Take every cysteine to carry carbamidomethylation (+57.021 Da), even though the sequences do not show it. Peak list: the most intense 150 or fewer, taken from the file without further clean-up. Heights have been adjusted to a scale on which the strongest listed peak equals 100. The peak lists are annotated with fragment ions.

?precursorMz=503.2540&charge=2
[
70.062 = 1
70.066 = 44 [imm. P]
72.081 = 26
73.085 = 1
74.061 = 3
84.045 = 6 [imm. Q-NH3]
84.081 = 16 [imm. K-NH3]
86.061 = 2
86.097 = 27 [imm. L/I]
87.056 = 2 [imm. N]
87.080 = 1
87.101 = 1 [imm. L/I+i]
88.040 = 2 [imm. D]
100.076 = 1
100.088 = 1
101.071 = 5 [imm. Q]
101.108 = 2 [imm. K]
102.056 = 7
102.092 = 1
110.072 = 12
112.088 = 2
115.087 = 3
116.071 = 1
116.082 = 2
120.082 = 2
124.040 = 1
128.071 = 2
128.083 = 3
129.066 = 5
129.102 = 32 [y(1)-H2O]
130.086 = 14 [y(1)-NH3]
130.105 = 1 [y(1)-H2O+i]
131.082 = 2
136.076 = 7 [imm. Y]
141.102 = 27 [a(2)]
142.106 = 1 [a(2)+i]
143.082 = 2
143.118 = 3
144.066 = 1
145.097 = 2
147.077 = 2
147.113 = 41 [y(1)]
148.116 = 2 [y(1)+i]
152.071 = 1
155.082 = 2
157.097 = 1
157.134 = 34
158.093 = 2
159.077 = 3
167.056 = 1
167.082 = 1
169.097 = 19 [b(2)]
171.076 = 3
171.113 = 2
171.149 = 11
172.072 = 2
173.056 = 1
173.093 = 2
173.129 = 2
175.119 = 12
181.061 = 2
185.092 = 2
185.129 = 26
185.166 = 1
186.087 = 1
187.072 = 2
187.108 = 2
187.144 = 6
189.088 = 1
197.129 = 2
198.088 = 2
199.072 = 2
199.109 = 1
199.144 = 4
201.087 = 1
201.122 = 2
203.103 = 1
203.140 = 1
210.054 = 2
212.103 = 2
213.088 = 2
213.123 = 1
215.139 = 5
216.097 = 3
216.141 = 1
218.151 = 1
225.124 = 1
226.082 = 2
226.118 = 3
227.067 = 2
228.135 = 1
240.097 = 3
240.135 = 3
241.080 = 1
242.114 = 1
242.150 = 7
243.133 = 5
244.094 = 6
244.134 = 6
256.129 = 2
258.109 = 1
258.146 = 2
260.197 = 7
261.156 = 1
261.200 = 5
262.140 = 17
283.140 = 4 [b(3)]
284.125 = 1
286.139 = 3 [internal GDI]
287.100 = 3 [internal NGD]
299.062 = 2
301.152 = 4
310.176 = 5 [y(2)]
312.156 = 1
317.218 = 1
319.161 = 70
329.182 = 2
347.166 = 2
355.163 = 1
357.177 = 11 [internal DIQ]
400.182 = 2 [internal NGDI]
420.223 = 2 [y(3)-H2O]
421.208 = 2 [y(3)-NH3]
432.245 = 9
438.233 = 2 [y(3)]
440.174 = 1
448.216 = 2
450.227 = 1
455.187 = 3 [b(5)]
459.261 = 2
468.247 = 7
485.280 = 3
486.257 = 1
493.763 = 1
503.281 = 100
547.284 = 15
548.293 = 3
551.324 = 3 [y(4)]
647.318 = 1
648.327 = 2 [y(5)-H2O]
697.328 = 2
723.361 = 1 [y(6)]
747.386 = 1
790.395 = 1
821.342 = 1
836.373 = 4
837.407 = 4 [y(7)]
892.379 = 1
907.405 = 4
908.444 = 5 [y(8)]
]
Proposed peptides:
  PANGDIQYK - 99%
Modifications: none
Precursor error: +0.7 ppm
Matched intensity: 35%
Bond coverage: 7 of 8
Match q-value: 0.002

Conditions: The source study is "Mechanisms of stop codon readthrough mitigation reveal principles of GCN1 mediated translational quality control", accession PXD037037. The study covers Caenorhabditis elegans and Homo sapiens. The protease here was trypsin. The peptide ions were fragmented by HCD; the mass spectrometer was Q Exactive HF.